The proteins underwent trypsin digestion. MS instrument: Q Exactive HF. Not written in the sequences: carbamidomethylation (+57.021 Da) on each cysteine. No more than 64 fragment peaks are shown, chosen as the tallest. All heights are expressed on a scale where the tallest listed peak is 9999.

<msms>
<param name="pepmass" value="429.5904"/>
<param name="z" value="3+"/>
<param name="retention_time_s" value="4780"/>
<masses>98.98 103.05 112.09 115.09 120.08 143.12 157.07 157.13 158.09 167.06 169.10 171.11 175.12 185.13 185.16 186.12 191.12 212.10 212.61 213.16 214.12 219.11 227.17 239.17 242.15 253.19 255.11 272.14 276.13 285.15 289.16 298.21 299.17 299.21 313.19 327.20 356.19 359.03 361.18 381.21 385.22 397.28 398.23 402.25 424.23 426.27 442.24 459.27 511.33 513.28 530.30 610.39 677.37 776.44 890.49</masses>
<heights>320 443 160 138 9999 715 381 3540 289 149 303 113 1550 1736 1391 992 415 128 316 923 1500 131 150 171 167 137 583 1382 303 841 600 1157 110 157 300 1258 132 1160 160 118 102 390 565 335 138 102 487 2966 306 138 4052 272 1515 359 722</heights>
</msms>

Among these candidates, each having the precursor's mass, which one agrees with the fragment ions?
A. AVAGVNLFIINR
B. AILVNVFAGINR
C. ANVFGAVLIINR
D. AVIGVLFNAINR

Option B. Matching b and y ions: 7 for A, 13 for B, 4 for C and 4 for D.

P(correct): 0.99
Interpreted peaks:
m/z 112.09: R-17 immonium
m/z 120.08: F immonium
m/z 143.12: int. GI-28
m/z 157.13: a2
m/z 158.09: y1-17
m/z 171.11: int. GI
m/z 175.12: y1
m/z 185.13: b2
m/z 185.16: int. LV-28
m/z 186.12: int. VN-28
m/z 191.12: int. FA-28
m/z 213.16: int. LV
m/z 214.12: int. VN
m/z 219.11: int. FA
m/z 227.17: int. IL
m/z 242.15: int. AGI
m/z 272.14: y2-17
m/z 276.13: int. FAG
m/z 285.15: int. GIN
m/z 289.16: y2
m/z 298.21: b3
m/z 313.19: int. VNV
m/z 327.20: int. LVN
m/z 356.19: int. AGIN
m/z 385.22: y3-17
m/z 397.28: b4
m/z 402.25: y3
m/z 426.27: int. LVNV
m/z 442.24: y4-17
m/z 459.27: y4
m/z 511.33: b5
m/z 513.28: y5-17
m/z 530.30: y5
m/z 610.39: b6
m/z 677.37: y6
m/z 776.44: y7
m/z 890.49: y8